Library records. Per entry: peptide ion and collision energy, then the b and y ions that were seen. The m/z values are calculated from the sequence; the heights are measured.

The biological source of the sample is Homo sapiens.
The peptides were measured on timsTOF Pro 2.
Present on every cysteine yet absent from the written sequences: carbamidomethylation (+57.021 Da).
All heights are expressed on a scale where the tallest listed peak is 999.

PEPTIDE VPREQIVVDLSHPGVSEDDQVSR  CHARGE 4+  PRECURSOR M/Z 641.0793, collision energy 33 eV
262.151	349	y2
305.669	382	b5^2
353.230	401	b3
361.219	669	y3
362.211	516	b6^2
411.745	999	b7^2
482.272	291	b4
489.278	349	y4
518.793	296	b9^2
594.778	511	y11^2
604.305	330	y5
610.331	717	b5
663.308	406	y12^2
706.824	311	y13^2
719.332	244	y6
723.415	702	b6
763.366	507	y14^2
820.879	707	y15^2
822.483	875	b7
848.374	363	y7
857.468	296	b16^2
870.413	416	y16^2
919.948	392	y17^2
921.989	339	b17^2
935.406	263	y8
976.490	373	y18^2
1034.475	249	y9
1036.579	249	b9
1091.496	220	y10
1101.045	229	b20^2
1188.549	239	y11
1373.754	129	b12

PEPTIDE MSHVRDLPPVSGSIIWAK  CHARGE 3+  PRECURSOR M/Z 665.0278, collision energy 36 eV
218.150	349	y2
359.218	660	y6^2
363.671	999	b6^2
404.229	590	y3
420.213	470	b7^2
468.740	508	b8^2
517.266	639	b9^2
517.313	557	y4
529.306	279	y10^2
566.800	268	b10^2
577.832	388	y11^2
611.308	431	b5
630.397	475	y5
682.343	349	b13^2
717.429	213	y6
726.335	366	b6
769.938	611	y14^2
774.451	284	y7
819.472	486	y15^2
839.419	595	b7
861.483	753	y8
888.002	344	y16^2
936.472	207	b8
960.551	442	y9
1057.604	388	y10
1132.593	371	b10
1154.657	246	y11
1276.647	524	b12

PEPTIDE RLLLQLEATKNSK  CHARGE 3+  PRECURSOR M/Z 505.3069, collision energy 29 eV
270.192	465	b2
312.713	484	b5^2
324.687	438	y6^2
348.188	233	y3
383.277	552	b3
445.751	524	y8^2
476.283	329	y4
496.361	447	b4
509.780	301	y9^2
577.330	862	y5
624.419	999	b5
648.367	652	y6
684.404	406	b12^2
737.503	442	b6
777.410	716	y7
866.546	192	b7
890.494	817	y8
1018.553	155	y9
1038.631	100	b9

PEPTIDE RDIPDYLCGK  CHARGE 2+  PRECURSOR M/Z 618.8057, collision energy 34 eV
364.165	565	y3
385.219	469	b3
597.299	999	b5
640.312	338	y5
760.362	840	b6
852.392	489	y7
873.446	475	b7
1033.477	482	b8

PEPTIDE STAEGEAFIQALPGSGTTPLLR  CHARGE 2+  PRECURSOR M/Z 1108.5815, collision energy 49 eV
575.231	999	b6
906.420	729	b9
998.563	729	y10
1111.647	365	y11
1218.600	698	b12

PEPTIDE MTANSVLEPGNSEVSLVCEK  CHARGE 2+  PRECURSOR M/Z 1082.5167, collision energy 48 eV
418.175	999	b4
535.254	645	y4
604.276	458	b6
717.360	572	b7
846.403	749	b8
943.455	593	b9
1050.514	978	y9
1221.578	801	y11
1318.631	708	y12
1447.673	437	y13

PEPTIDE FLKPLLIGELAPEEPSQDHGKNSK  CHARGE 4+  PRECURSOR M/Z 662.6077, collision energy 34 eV
348.188	240	y3
389.255	346	b3
506.315	160	b9^2
599.392	706	b5
613.792	586	y11^2
670.363	360	y6
678.313	999	y12^2
712.476	473	b6
726.839	546	y13^2
762.358	859	y14^2
785.390	519	y7
825.560	526	b7
882.581	440	b8
911.932	486	y17^2
968.474	426	y18^2
1011.624	466	b9
1081.558	226	y20^2
1097.533	300	y10
1124.708	373	b10
1226.576	306	y11

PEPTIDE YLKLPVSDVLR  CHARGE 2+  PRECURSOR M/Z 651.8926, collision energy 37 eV
387.271	421	y3
405.250	547	b3
502.298	478	y4
518.334	760	b4
589.330	126	y5
688.399	490	y6
785.452	999	y7
801.487	452	b7
898.536	352	y8
1026.631	258	y9